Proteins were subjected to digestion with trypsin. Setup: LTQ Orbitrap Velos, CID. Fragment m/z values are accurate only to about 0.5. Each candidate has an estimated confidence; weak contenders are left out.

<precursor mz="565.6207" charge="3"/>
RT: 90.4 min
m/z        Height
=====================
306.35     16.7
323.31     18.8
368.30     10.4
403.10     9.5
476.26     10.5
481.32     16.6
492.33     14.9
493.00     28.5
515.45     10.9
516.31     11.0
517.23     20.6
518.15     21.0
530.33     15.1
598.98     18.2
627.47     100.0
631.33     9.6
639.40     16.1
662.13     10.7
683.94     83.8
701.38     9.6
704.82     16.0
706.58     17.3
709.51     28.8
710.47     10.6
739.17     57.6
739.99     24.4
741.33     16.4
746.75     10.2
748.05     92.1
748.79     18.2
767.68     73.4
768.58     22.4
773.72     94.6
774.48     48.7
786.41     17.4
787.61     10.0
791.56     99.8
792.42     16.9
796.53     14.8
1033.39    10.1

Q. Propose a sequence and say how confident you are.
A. ISQLGYSC[Carbamidomethyl]FYIHAK[Label:13C(6)15N(2)] 99%

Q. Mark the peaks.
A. 476.26 (y4) | 639.40 (y5) | 786.41 (y6) | 1033.39 (y8) | 517.23 (y8 2+) | 598.98 (y9 2+) | 627.47 (y10 2+) | 683.94 (y11 2+) | 748.05 (y12 2+) | 791.56 (y13 2+) | 481.32 (b5-H2O) | 787.61 (y6 isotope)

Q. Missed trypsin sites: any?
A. Missed cleavages: none.

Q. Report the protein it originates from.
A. Probable ATP-dependent RNA helicase DDX6 (DDX6, P26196), residues 354 to 367.

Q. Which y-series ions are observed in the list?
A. y4, y5, y6, y8, y9, y10, y11, y12 and y13.

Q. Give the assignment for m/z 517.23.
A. Assignment for m/z 517.23: y8 2+, i.e. the last 8 residues (SCFYIHAK), charge 2+.